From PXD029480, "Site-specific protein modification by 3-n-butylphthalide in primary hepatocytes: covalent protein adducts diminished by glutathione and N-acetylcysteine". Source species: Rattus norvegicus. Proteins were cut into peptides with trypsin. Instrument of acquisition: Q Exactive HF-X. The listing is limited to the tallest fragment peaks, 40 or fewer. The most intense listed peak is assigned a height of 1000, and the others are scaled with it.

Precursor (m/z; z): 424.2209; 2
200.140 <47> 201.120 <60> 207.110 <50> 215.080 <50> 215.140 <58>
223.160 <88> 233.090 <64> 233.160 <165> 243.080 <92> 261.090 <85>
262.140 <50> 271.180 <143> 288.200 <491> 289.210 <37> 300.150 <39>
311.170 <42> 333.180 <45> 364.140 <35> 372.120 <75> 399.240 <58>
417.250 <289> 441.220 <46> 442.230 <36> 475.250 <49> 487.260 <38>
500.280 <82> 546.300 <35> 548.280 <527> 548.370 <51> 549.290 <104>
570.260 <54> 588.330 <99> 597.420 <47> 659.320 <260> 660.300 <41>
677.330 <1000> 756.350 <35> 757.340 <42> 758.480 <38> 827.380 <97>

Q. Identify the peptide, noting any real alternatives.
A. GLEMELR
Conf.: 0.95
Competing matches: nothing close

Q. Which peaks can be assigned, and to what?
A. 261.090 int. EM; 271.180 y2-NH3; 288.200 y2; 300.150 b3; 399.240 y3-H2O; 417.250 y3; 548.280 y4; 659.320 y5-H2O; 660.300 y5-NH3; 677.330 y5

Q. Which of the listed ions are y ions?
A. y2, y3, y4 and y5.